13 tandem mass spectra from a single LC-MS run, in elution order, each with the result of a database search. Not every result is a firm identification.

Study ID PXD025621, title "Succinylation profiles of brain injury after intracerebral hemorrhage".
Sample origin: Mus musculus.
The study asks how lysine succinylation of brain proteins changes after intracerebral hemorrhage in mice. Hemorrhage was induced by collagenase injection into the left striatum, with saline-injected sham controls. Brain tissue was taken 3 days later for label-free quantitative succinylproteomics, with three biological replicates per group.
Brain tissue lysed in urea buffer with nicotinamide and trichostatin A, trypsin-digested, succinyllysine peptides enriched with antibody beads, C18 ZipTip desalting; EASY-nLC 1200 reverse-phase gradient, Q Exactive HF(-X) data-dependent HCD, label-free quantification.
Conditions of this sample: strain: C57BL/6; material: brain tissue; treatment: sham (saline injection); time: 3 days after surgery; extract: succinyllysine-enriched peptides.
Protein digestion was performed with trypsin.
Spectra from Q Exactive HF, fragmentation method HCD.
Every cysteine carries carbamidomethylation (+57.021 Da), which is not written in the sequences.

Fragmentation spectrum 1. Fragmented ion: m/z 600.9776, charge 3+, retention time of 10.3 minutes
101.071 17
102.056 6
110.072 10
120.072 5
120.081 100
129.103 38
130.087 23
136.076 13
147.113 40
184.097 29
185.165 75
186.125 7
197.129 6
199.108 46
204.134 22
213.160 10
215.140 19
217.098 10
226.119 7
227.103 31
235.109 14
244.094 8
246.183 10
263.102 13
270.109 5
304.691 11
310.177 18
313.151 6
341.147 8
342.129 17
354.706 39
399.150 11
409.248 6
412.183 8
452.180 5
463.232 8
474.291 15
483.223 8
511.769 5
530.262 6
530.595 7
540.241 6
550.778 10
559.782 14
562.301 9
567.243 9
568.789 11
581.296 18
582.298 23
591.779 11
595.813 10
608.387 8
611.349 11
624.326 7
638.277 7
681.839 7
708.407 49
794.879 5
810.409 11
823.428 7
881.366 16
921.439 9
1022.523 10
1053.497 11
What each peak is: {"a2": 185.17, "y5": 708.41, "y1": 147.11, "y5²⁺": 354.71, "y1-H2O": 129.10, "y1-NH3": 130.09, "imm. Q": 101.07, "internal PEN[+0.9840]": 342.13, "y3": 474.29, "internal PEN[+0.9840]G": 399.15, "y4": 611.35, "b2": 213.16, "y10²⁺": 595.81, "y2": 246.18, "imm. H": 110.07, "y8": 1022.52, "internal PHK[+100.0160]V": 562.30, "internal PEN[+0.9840]GPA": 567.24, "internal AQDP": 412.18, "internal PHK[+100.0160]": 463.23, "internal PAAQD": 483.22, "internal QDP": 341.15, "y14³⁺ M+1": 530.60, "y6": 823.43, "y12²⁺": 681.84, "y11²⁺": 624.33, "internal GPA": 226.12, "y14³⁺": 530.26, "imm. E": 102.06, "y14²⁺": 794.88, "internal N[+0.9840]GP": 270.11, "y8²⁺": 511.77}
Top hit: VIPEN[+0.9840]GPAAQDPHK[+100.0160]VK (prob. 0.90)
Chemical formula: C79H125N21O27 | Precursor error: +3.1 ppm | Explained intensity: 49% | Source protein: 2-oxoglutarate dehydrogenase complex component E1 (Ogdh, Q60597) | Position in protein: 884-899 | Protein's organism: Mus musculus | Neutral mass: 1799.911 Da

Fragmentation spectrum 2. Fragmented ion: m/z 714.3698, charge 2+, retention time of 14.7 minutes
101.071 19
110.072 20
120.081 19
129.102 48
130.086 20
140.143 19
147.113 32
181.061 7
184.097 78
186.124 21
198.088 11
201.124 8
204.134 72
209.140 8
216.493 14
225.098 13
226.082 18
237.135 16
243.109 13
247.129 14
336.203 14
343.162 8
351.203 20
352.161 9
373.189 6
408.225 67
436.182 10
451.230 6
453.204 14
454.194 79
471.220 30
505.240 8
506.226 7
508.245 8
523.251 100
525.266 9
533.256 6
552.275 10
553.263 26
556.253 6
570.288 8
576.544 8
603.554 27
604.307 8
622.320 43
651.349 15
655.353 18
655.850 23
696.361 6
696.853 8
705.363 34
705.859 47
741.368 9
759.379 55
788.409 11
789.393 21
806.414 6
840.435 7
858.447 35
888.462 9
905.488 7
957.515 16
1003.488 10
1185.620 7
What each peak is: {"y5": 523.25, "b3-NH3": 454.19, "y2": 204.13, "y4": 408.23, "y7": 759.38, "y1-H2O": 129.10, "p-NH3²⁺": 705.86, "y6": 622.32, "y8": 858.45, "p-H2O²⁺": 705.36, "y1": 147.11, "b3": 471.22, "b4-NH3": 553.26, "y2-H2O": 186.12, "b6-NH3": 789.39, "imm. H": 110.07, "y3": 351.20, "y1-NH3": 130.09, "a1": 101.07, "imm. F": 120.08, "b2-NH3": 226.08, "y9": 957.52, "internal VH": 237.14, "b5-H2O": 651.35, "internal VVH": 336.20, "b2": 243.11, "b2-H2O": 225.10, "b6-H2O": 788.41, "b4-H2O": 552.28, "b8-NH3": 1003.49, "b7-NH3": 888.46, "internal HVN[+0.9840]": 352.16, "internal NK[+100.0160]": 343.16, "b4": 570.29, "internal VH-CO": 209.14, "y10": 1185.62, "y5-NH3": 506.23, "b7": 905.49, "internal VHVN[+0.9840]": 451.23, "b6": 806.41}
Top hit: QNK[+100.0160]VVHVN[+0.9840]GFGK (prob. 0.90)
Chemical formula: C63H98N18O20 | Precursor error: +3.2 ppm | Explained intensity: 75% | Source protein: Dihydrolipoyl dehydrogenase, mitochondrial (Dld, O08749) | Position in protein: 144-155 | Protein's organism: Mus musculus | Neutral mass: 1426.725 Da

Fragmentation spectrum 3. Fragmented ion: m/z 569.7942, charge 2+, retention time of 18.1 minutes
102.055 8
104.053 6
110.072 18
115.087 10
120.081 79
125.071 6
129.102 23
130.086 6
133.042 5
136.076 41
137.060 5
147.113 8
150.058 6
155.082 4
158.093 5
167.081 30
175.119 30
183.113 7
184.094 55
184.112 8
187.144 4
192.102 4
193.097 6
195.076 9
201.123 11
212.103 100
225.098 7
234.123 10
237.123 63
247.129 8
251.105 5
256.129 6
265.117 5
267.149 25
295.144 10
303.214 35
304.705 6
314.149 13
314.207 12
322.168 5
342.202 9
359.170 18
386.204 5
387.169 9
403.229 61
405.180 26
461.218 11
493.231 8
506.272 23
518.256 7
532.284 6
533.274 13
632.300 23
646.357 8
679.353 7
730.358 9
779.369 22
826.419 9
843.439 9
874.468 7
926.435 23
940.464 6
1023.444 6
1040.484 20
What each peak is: {"a2": 237.12, "imm. Y": 136.08, "y4": 405.18, "y5": 533.27, "b4-NH3²⁺": 295.14, "y4-H2O": 387.17, "y6": 646.36, "b3": 493.23, "y7": 874.47, "imm. M": 104.05, "y1": 150.06, "b2": 265.12, "y2": 251.11}
Top hit: TYK[+100.0160]LKPGTM (prob. 0.75); else none of these (prob. 0.25)
Neutral mass: 1137.574 Da

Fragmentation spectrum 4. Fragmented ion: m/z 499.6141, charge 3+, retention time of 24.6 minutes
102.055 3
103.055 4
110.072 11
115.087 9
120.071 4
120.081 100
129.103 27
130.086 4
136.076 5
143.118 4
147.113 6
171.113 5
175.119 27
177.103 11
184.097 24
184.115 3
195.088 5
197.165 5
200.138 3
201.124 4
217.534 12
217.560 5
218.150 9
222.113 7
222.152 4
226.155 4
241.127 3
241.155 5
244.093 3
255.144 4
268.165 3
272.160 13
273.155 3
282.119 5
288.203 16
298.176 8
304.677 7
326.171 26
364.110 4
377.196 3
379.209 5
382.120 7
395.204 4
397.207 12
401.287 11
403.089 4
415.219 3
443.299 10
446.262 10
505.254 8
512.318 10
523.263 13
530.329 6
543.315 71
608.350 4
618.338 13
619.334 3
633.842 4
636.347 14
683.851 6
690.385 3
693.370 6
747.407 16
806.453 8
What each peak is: {"imm. F": 120.08, "y4": 543.32, "y1-H2O": 129.10, "internal PK[+100.0160]": 326.17, "y6": 747.41, "b6": 636.35, "y4²⁺": 272.16, "b5": 523.26, "b6-H2O": 618.34, "internal PK[+100.0160]A": 397.21, "imm. H": 110.07, "y3": 446.26, "y2": 218.15, "internal PK[+100.0160]-CO": 298.18, "b5-H2O": 505.25, "b8": 806.45, "y1": 147.11, "b3": 379.21, "internal HG": 195.09, "internal HGS": 282.12, "internal LG": 171.11, "a6": 608.35, "internal HGSI": 395.20, "y1-NH3": 130.09, "internal LG-CO": 143.12, "y2-NH3": 201.12, "y5": 690.39, "y11-NH3²⁺": 619.33, "y2-H2O": 200.14}
Top hit: LQHGSILGFPK[+100.0160]AK via the M+1 peak (prob. 0.90)
Chemical formula: C69H110N18O19 | Explained intensity: 63% | Source protein: Glutamate dehydrogenase 1, mitochondrial (Glud1, P26443) | Position in protein: 353-365 | Protein's organism: Mus musculus | Neutral mass: 1495.820 Da (M+1 peak)

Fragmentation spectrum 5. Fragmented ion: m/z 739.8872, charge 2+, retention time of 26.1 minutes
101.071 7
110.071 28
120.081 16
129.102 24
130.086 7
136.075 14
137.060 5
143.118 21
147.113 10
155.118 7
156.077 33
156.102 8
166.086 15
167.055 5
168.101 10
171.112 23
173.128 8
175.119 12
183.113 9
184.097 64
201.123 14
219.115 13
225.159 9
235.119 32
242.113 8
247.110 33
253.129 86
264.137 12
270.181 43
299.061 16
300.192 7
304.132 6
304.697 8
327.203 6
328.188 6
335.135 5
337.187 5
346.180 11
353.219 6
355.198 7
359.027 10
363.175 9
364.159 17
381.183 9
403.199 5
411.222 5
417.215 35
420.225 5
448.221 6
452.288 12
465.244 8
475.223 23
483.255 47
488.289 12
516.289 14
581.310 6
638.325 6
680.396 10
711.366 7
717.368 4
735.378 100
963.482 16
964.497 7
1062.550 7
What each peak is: {"y7": 735.38, "y2": 253.13, "internal PGSIQ": 483.26, "b3": 270.18, "b4": 417.22, "y1": 156.08, "internal VM[+15.9949]": 247.11, "y2-H2O": 235.12, "imm. H": 110.07, "b2": 171.11, "internal M[+15.9949]VK[+100.0160]": 475.22, "a2": 143.12, "y3-NH3": 364.16, "y8": 963.48, "internal SI": 201.12, "b5": 516.29, "internal VM[+15.9949]-CO": 219.12, "b5-CH4SO": 452.29, "a5": 488.29, "internal VM[+15.9949]V": 346.18, "b6-CH4SO": 680.40, "y3": 381.18, "y3-H2O": 363.18, "internal SI-H2O": 183.11, "internal SI-CO": 173.13, "internal PGS": 242.11, "imm. Q": 101.07, "y9": 1062.55, "internal PGSI": 355.20, "y12²⁺": 711.37, "internal VK[+100.0160]-CO": 300.19, "internal VK[+100.0160]": 328.19, "y5": 581.31, "b4-CH4SO": 353.22, "y6": 638.33, "y7-H2O": 717.37}
Top hit: GLVM[+15.9949]VK[+100.0160]PGSIQPH (prob. 0.90)
Chemical formula: C65H107N17O20S | Precursor error: -0.0 ppm | Explained intensity: 70% | Source protein: Elongation factor Tu, mitochondrial (Tufm, Q8BFR5) | Position in protein: 337-349 | Protein's organism: Mus musculus | Neutral mass: 1477.760 Da

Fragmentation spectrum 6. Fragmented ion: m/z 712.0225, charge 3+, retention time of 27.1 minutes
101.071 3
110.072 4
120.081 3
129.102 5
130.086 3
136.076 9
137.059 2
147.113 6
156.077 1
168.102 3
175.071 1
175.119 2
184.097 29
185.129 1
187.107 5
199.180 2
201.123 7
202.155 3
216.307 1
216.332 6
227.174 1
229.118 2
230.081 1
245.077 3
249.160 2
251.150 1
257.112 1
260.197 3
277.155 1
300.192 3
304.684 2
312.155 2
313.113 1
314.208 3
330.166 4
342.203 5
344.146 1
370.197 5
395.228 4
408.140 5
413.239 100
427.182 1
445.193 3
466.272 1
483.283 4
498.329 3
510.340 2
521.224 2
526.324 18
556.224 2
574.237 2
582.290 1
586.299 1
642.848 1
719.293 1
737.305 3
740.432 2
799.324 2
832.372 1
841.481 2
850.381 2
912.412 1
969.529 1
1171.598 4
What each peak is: {"imm. Y": 136.08, "y1": 147.11, "y1-H2O": 129.10, "b2": 330.17, "imm. H": 110.07, "y10": 1171.60, "y1-NH3": 130.09, "b3": 445.19, "imm. Q": 101.07, "b5": 737.31, "y2": 260.20, "y7": 841.48, "b4": 574.24, "b2-H2O": 312.16, "y6": 740.43, "y4": 510.34, "b4-H2O": 556.22, "b6": 850.38, "y10²⁺": 586.30, "b6-H2O": 832.37, "y8": 969.53, "b5-H2O": 719.29, "b3-H2O": 427.18, "y11²⁺": 642.85}
Top hit: TK[+100.0160]DEYLIN[+0.9840]SQTTEHIIK (prob. 0.85); else none of these (prob. 0.15)
Chemical formula: C93H148N22O35 | Precursor error: -1.0 ppm | Explained intensity: 22% | Source protein: Isoleucine--tRNA ligase, mitochondrial (Iars2, Q8BIJ6) | Position in protein: 539-555 | Protein's organism: Mus musculus | Neutral mass: 2133.046 Da

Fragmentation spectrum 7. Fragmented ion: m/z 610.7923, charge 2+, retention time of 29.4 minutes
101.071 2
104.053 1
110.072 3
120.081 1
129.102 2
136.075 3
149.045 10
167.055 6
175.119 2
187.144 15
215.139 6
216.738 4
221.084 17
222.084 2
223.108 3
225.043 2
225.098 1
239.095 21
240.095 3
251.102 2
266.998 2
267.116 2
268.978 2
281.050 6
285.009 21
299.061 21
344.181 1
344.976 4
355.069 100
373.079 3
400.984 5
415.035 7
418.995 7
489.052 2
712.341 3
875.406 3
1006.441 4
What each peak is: {"a2": 187.14, "b2": 215.14, "y7": 1006.44, "imm. Y": 136.08, "y6": 875.41, "y5": 712.34, "y1": 175.12, "imm. M": 104.05}
Top hit: TLMYSYWTR (prob. 0.75); else none of these (prob. 0.25)
Neutral mass: 1219.570 Da

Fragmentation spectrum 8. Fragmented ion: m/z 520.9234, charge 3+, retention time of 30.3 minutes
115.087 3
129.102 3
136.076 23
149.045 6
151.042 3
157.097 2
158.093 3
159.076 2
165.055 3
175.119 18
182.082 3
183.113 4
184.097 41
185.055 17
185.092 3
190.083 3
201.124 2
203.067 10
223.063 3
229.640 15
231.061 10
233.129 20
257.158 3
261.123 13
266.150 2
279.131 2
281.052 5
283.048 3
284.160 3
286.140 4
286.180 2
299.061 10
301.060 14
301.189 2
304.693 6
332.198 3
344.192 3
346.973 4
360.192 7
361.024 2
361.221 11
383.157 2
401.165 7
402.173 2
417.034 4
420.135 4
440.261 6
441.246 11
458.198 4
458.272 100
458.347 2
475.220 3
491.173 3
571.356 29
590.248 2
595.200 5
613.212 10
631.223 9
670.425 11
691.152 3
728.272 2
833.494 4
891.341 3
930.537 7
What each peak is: {"y4": 458.27, "y5": 571.36, "imm. Y": 136.08, "internal PY-CO": 233.13, "y1": 175.12, "y4²⁺": 229.64, "internal PY": 261.12, "y3": 361.22, "y4-NH3": 441.25, "y6": 670.43, "a2": 203.07, "b2": 231.06, "b5-H2O": 613.21, "b5": 631.22, "y8": 930.54, "internal N[+0.9840]GK[+100.0160]": 401.17, "internal PYV": 360.19, "y4-H2O": 440.26, "y7": 833.49, "internal GK[+100.0160]": 286.14, "y1-NH3": 158.09, "b7": 891.34, "internal PS": 185.09, "internal PSV": 284.16, "y3-NH3": 344.19, "y2-NH3": 257.16, "internal PS-CO": 157.10, "internal PSV-H2O": 266.15, "b6": 728.27, "y5²⁺": 286.18}
Top hit: DDN[+0.9840]GK[+100.0160]PYVLPSVR (prob. 0.90)
Chemical formula: C68H105N17O25 | Precursor error: +1.0 ppm | Explained intensity: 66% | Source protein: Aspartate aminotransferase, mitochondrial (Got2, P05202) | Position in protein: 69-81 | Protein's organism: Mus musculus | Neutral mass: 1559.748 Da

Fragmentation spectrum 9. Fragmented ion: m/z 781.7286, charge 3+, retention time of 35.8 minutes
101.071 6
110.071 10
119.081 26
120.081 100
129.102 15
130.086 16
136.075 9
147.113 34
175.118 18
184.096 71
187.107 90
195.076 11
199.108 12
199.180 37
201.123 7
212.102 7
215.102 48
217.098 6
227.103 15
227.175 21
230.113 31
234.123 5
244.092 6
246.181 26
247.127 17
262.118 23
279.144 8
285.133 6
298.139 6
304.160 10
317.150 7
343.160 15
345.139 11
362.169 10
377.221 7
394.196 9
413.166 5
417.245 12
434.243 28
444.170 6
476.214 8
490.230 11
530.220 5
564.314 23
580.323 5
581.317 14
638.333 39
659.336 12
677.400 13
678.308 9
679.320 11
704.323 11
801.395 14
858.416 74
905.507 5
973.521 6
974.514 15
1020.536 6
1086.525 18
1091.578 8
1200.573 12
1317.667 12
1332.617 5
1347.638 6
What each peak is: {"imm. F": 120.08, "a2": 199.18, "y4": 564.31, "b2": 227.18, "y1": 175.12, "y5": 677.40, "y10": 1317.67, "y10²⁺": 659.34, "y3": 417.25, "y2": 304.16, "y8": 1091.58, "internal PEA": 298.14, "internal GAN[+0.9840]": 244.09, "y7": 1020.54, "internal PEAD": 413.17, "y6": 905.51}
Top hit: IIAEGAN[+0.9840]GPTTPEADK[+100.0160]IFLER (prob. 0.90)
Chemical formula: C103H163N25O37 | Precursor error: -0.1 ppm | Explained intensity: 26% | Source protein: Glutamate dehydrogenase 1, mitochondrial (Glud1, P26443) | Position in protein: 400-420 | Protein's organism: Mus musculus | Neutral mass: 2342.164 Da

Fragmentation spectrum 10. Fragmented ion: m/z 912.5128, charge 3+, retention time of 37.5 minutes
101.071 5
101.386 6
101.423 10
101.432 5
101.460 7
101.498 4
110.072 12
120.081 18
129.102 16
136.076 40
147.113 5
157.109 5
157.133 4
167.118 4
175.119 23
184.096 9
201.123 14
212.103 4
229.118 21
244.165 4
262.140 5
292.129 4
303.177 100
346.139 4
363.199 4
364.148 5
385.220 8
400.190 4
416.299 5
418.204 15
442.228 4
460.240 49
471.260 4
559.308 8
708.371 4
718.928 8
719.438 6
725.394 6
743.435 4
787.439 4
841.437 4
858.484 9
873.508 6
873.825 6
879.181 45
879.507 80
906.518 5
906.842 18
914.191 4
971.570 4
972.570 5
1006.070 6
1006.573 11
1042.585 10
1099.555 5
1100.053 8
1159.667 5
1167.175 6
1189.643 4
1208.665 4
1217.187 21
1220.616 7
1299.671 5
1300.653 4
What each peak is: none
Top hit: none found
Neutral mass: 2734.517 Da

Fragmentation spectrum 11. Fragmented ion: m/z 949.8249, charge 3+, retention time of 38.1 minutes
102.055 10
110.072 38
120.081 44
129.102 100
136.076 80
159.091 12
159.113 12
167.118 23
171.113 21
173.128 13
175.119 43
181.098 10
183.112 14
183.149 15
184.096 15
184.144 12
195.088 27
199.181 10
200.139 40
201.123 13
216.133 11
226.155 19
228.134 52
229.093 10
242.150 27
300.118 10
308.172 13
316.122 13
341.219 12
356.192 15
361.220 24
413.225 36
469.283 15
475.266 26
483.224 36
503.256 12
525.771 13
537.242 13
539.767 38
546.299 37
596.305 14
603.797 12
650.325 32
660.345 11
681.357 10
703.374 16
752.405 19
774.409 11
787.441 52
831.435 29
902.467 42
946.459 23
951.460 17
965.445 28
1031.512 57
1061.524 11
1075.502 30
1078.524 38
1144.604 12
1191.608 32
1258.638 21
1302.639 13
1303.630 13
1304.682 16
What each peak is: {"y1": 175.12, "imm. H": 110.07, "b10²⁺": 539.77, "b10": 1078.52, "y5": 546.30, "b9²⁺": 483.22, "b11": 1191.61, "b6": 650.33, "y9": 1075.50, "y7": 831.44, "b9": 965.45, "b2": 195.09, "internal IGA": 242.15, "y4": 475.27, "y3": 361.22, "y8": 946.46, "b12": 1304.68, "internal GAIN": 356.19, "b11²⁺": 596.31, "b3": 308.17, "b5": 537.24, "y11": 1302.64, "internal NLL": 341.22, "y6": 774.41, "b13²⁺": 681.36, "imm. E": 102.06}
Top hit: GHLDNISNNLLIGAINIEN[+0.9840]GK[+100.0160]ANSVR (prob. 0.90)
Chemical formula: C120H199N37O43 | Precursor error: +0.2 ppm | Explained intensity: 41% | Source protein: Aconitate hydratase, mitochondrial (Aco2, Q99KI0) | Position in protein: 608-633 | Protein's organism: Mus musculus | Neutral mass: 2846.453 Da

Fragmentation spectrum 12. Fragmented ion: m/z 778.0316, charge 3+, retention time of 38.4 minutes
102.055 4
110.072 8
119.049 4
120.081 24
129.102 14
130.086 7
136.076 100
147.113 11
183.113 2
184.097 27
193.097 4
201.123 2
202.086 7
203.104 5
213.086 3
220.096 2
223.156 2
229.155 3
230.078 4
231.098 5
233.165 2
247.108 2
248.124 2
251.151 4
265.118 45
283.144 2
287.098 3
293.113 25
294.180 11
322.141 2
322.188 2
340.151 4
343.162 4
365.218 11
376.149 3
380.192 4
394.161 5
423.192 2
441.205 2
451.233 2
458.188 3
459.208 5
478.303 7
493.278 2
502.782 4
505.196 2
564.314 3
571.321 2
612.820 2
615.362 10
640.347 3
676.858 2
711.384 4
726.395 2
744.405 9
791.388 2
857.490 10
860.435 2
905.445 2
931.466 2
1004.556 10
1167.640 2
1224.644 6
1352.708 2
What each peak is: {"imm. Y": 136.08, "a2": 265.12, "b2": 293.11, "imm. F": 120.08, "y1-H2O": 129.10, "y1": 147.11, "y2": 294.18, "y3": 365.22, "y5": 615.36, "y7": 857.49, "y8": 1004.56, "y6": 744.41, "imm. H": 110.07, "y1-NH3": 130.09, "y4": 478.30, "y10": 1224.64, "internal TEK[+100.0160]": 459.21, "internal ET": 231.10, "b3": 394.16, "internal ET-CO": 203.10, "internal HL": 251.15, "internal LEH": 380.19, "internal NN[+0.9840]": 230.08, "internal K[+100.0160]N": 343.16, "imm. E": 102.06, "y8²⁺": 502.78, "internal ET-H2O": 213.09, "internal K[+100.0160]NN[+0.9840]": 458.19, "b3-H2O": 376.15, "internal NN[+0.9840]G": 287.10, "y12": 1352.71, "internal EHLA": 451.23, "internal LEHL": 493.28, "y15²⁺": 905.45, "y14²⁺": 791.39, "y10²⁺": 612.82, "internal HL-CO": 223.16, "y12²⁺": 676.86, "internal HLA": 322.19, "y3²⁺": 183.11, "y6-H2O": 726.40, "b4-H2O": 505.20}
Top hit: YETEK[+100.0160]NN[+0.9840]GAGYFLEHLAFK (prob. 0.75); else YETEK[+100.0160]N[+0.9840]NGAGYFLEHLAFK (prob. 0.10)
Source protein: Cytochrome b-c1 complex subunit 1, mitochondrial (Uqcrc1, Q9CZ13) | Position in protein: 81-99 | Protein's organism: Mus musculus | Neutral mass: 2331.073 Da

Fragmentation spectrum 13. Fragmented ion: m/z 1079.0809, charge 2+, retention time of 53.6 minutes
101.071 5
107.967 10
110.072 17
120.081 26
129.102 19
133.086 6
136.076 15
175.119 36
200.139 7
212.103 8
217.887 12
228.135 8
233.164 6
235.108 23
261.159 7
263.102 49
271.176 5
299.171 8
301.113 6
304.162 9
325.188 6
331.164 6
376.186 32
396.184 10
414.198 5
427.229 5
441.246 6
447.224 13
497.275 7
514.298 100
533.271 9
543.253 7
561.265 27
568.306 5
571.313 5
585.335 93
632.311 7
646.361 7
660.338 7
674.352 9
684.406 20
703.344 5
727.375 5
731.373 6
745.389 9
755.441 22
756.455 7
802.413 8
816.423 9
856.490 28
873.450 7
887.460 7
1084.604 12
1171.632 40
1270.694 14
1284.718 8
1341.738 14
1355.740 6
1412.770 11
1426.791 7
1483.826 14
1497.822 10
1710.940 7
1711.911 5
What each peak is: {"y1": 175.12, "y11": 1341.74, "y2": 304.16, "y6": 745.39, "y7": 873.45, "y5": 632.31, "imm. Q": 101.07, "y6-H2O": 727.38}
Top hit: KNAEQAATQLKVQLQEAER via the M+2 peak (prob. 0.75); else none of these (prob. 0.25)
Neutral mass: 2156.147 Da (M+2 peak)